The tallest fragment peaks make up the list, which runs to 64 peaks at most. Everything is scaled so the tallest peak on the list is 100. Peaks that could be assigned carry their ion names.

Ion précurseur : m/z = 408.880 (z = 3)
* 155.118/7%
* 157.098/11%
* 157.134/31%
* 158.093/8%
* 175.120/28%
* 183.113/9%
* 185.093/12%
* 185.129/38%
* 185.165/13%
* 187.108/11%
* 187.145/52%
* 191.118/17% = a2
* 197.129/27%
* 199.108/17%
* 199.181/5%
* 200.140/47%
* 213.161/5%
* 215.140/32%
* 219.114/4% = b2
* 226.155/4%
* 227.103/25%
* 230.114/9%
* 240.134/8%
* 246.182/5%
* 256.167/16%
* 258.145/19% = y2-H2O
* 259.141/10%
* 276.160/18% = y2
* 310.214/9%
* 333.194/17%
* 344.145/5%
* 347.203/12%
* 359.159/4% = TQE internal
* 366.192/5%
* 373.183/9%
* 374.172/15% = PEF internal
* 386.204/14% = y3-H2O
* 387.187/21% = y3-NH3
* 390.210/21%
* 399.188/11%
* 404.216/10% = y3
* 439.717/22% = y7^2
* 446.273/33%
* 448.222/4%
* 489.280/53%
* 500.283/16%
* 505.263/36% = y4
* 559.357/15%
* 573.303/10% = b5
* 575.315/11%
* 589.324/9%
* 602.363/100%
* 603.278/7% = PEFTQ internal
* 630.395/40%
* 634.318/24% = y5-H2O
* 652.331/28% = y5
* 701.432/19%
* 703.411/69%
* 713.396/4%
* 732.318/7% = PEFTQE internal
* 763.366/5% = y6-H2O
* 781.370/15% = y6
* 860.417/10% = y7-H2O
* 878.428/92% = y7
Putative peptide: FAKPEFTQEK (0.99)
PTMs: none
Matched intensity: 30%
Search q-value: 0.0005
From protein: Clathrin heavy chain (CHC, B8C8U9)
Protein positions: 1080-1089
Precursor neutral mass: 1223.618 Da
Order not shown by the fragments: F1-A2, E9-K10

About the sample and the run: Recorded for this sample: organism: Thalassiosira pseudonana; strain: CCMP1335; material: whole cells; treatment: cobalt added (no zinc); time: log phase; medium: EDTA-buffered trace metal seawater medium. The proteins had been digested by trypsin. Mass spectrometer: Q Exactive.